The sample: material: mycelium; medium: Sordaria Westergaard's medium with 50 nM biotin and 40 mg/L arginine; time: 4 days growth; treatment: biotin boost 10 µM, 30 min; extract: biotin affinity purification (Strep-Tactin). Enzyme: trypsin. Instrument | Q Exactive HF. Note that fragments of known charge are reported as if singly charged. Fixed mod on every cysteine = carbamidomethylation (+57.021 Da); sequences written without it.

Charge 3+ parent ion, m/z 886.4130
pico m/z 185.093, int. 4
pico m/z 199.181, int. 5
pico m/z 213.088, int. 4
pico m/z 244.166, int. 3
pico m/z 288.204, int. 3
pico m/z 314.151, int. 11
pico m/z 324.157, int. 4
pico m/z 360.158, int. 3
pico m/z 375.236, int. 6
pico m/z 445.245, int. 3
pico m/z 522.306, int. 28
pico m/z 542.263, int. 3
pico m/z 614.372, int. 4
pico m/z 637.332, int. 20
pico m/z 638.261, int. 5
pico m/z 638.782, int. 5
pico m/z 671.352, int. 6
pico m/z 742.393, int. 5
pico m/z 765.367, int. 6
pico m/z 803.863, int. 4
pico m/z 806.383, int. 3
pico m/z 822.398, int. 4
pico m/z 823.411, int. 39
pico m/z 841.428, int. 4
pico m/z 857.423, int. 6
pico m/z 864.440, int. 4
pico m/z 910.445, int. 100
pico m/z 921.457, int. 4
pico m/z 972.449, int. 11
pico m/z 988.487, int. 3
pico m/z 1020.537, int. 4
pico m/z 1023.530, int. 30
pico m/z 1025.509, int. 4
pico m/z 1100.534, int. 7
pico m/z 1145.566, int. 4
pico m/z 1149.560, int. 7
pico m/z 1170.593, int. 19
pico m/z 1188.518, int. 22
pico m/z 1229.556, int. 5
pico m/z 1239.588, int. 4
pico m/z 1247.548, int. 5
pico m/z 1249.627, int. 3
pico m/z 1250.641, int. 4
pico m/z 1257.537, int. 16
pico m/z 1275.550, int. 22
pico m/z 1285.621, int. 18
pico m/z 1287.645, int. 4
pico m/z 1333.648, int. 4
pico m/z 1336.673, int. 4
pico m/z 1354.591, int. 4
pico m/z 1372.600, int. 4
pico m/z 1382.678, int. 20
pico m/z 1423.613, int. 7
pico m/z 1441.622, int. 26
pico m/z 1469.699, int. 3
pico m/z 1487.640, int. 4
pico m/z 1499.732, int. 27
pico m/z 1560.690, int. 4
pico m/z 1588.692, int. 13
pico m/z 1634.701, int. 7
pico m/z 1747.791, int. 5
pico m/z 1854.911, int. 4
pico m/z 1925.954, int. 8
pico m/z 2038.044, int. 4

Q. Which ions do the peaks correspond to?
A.
mz,ion
288.204,y2 +LR
375.236,y3 +S
522.306,y4 +F
637.332,y5 +D
823.411,y6 +W
910.445,y7 +S
1023.530,y8 +L
1170.593,y9 +F
1285.621,y10 +S[Formyl]
1382.678,y11 +P
1469.699,y12 +S
671.352,b5
742.393,b6 +A
857.423,b7 +D
972.449,b8 +D
1188.518,b10 +TD
1275.550,b11 +S
1372.600,b12 +P
1487.640,b13 +S[Formyl]
1634.701,b14 +F
1747.791,b15 +L
806.383,y6-NH3
1257.537,b11-H2O
1354.591,b12-H2O
185.093,internal SP
213.088,internal PS[Formyl]
360.158,internal PS[Formyl]F

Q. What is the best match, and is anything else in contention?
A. KIEYHADDTDSPS[Formyl]FLSWDFSLR, probability 90%

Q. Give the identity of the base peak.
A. The peak at m/z 910.445 belongs to y7, i.e. the last 7 residues (SWDFSLR), charge 1+.